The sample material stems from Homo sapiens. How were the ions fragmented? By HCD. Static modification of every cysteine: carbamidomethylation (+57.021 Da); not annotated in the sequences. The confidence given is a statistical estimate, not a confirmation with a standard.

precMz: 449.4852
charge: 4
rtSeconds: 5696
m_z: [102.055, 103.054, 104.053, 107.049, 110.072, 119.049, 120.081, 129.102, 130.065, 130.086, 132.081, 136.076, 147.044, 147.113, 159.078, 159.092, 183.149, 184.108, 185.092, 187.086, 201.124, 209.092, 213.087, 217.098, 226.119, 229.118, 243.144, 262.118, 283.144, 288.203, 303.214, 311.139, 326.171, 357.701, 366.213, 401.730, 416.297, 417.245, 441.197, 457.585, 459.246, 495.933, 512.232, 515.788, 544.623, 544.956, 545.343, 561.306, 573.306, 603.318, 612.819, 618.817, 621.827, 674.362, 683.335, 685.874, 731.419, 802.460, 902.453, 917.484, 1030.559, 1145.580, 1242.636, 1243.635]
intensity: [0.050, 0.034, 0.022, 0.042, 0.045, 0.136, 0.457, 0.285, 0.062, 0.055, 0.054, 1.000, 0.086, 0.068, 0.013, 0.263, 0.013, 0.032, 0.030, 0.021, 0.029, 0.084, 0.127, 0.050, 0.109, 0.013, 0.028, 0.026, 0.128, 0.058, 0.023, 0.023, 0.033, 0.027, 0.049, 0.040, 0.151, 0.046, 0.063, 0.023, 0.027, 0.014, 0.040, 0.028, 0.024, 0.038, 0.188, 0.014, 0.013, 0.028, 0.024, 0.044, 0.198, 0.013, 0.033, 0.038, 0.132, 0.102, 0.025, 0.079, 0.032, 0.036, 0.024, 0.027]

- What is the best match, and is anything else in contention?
  YFNKPDIDAWELRK
Certainty: near certain

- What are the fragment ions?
  136.076 imm. Y
120.081 imm. F
129.102 y1-H2O
159.092 imm. W
621.827 y10²⁺
545.343 y4
416.297 y3
731.419 y5
283.144 a2
213.087 int(PD)
802.460 y6
917.484 y7
147.113 y1
441.197 int(PDID)
130.086 y1-NH3
102.055 imm. E
366.213 y5²⁺
401.730 y6²⁺
512.232 int(PDIDA)
544.956 y13³⁺+i
685.874 y11²⁺
326.171 int(PDI)
1030.559 y8
185.092 int(PD-CO)
201.124 int(DI-CO)
515.788 y8²⁺
243.144 int(NK)
1243.635 y10+i
357.701 y5-NH3²⁺
459.246 y7²⁺
262.118 int(FN)
1242.636 y10
544.623 y13³⁺
612.819 y10-H2O²⁺
303.214 y2
457.585 y11³⁺
311.139 b2
229.118 int(DI)
573.306 y9²⁺

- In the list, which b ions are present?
  b2.

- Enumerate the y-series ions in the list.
  y1, y2, y3, y4, y5, y6, y7, y8, y9, y10, y11 and y13.

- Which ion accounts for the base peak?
  At m/z 136.076 the ion is imm. Y, which denotes the immonium ion of tyrosine.